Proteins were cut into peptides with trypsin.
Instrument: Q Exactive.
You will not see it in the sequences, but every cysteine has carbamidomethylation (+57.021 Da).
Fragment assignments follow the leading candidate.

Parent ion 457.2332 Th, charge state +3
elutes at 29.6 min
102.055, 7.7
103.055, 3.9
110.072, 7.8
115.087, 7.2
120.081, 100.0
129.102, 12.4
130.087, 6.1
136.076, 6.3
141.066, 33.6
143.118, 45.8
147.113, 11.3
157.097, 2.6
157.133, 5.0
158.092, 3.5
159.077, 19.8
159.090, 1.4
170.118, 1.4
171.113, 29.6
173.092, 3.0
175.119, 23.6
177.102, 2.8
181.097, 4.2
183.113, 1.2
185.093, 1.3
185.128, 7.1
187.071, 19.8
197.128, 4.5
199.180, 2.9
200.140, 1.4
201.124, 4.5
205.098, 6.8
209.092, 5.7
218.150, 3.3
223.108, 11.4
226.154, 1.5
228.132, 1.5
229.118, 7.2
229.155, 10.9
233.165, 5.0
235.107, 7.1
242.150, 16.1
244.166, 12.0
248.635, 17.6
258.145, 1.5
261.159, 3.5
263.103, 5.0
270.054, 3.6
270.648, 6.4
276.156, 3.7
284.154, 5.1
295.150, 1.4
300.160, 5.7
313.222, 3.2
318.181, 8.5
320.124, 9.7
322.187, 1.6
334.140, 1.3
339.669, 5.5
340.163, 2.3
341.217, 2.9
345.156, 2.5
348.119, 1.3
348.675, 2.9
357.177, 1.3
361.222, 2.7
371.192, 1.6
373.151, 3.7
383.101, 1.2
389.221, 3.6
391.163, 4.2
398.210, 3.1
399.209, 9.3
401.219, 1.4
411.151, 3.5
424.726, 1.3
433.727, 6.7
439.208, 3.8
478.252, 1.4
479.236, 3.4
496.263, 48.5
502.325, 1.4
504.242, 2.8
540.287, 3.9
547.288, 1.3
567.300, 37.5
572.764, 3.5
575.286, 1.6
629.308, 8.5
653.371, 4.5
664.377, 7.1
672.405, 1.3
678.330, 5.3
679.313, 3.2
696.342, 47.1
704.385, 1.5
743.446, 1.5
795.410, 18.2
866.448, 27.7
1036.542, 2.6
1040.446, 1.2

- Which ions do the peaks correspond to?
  [(175.12, "y1 +R"), (399.21, "y3 +SH"), (496.26, "y4 +P"), (248.64, "y4(2+)"), (567.30, "y5 +A"), (284.15, "y5(2+)"), (696.34, "y6 +E"), (348.68, "y6(2+)"), (795.41, "y7 +V"), (398.21, "y7(2+)"), (866.45, "y8 +A"), (433.73, "y8(2+)"), (187.07, "b2 +AD"), (334.14, "b3 +F"), (391.16, "b4 +G"), (504.24, "b5 +I"), (575.29, "b6 +A"), (158.09, "y1-NH3"), (295.15, "y2-NH3"), (478.25, "y4-H2O"), (479.24, "y4-NH3"), (678.33, "y6-H2O"), (679.31, "y6-NH3"), (339.67, "y6-H2O(2+)"), (340.16, "y6-NH3(2+)"), (424.73, "y8-H2O(2+)"), (373.15, "b4-H2O"), (159.08, "a2"), (547.29, "a6"), (143.12, "internal GI-CO"), (157.10, "internal PS-CO"), (157.13, "internal IA-CO"), (171.11, "internal GI"), (177.10, "internal FG-CO"), (185.09, "internal PS"), (185.13, "internal IA"), (201.12, "internal VE-CO"), (205.10, "internal FG"), (229.12, "internal VE"), (235.11, "internal DF-CO"), (242.15, "internal GIA"), (263.10, "internal DF"), (318.18, "internal FGI"), (320.12, "internal DFG"), (341.22, "internal GIAV"), (371.19, "internal AVEA"), (389.22, "internal FGIA"), (102.06, "Imm-E"), (110.07, "Imm-H"), (120.08, "Imm-F")]

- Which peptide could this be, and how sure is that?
  ADFGIAVEAPSHR (99%)